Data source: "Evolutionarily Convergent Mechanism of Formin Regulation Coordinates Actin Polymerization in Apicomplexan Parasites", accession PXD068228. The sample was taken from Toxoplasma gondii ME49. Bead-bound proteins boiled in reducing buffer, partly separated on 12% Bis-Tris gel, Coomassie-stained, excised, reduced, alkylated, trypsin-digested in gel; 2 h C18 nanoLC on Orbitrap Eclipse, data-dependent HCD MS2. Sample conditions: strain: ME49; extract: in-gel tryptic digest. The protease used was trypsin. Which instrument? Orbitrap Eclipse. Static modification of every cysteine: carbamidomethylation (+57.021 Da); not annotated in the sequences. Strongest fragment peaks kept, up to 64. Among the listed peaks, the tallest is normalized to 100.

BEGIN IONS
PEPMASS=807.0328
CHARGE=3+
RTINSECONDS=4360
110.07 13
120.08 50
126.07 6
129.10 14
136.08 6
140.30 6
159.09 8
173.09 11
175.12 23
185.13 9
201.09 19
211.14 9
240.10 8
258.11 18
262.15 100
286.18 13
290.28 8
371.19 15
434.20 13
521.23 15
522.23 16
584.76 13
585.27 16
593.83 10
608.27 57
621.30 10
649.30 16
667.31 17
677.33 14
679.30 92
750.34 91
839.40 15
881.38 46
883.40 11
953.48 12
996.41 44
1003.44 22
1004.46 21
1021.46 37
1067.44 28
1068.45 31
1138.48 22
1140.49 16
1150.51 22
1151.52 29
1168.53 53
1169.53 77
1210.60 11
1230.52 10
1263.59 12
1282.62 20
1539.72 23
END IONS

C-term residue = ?
Arginine [R].

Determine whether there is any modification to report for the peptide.
No modification to report.

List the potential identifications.
EAELSHPGEAFLAADMAASSGDSR, firm

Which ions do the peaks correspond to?
110.07 immonium H
120.08 immonium F
173.09 a2
175.12 y1
185.13 int LA
201.09 b2
240.10 int GEA-H2O
258.11 int GEA
262.15 y2
371.19 int LAAD
434.20 y4
521.23 y5
584.76 b11++
608.27 y6
649.30 b6-H2O
667.31 b6
679.30 y7
750.34 y8
881.38 y9
996.41 y10
1021.46 b10
1067.44 y11
1068.45 y11 M+1
1138.48 y12
1150.51 b11-H2O
1151.52 b11-H2O M+1
1168.53 b11
1169.53 b11 M+1
1263.59 b12-H2O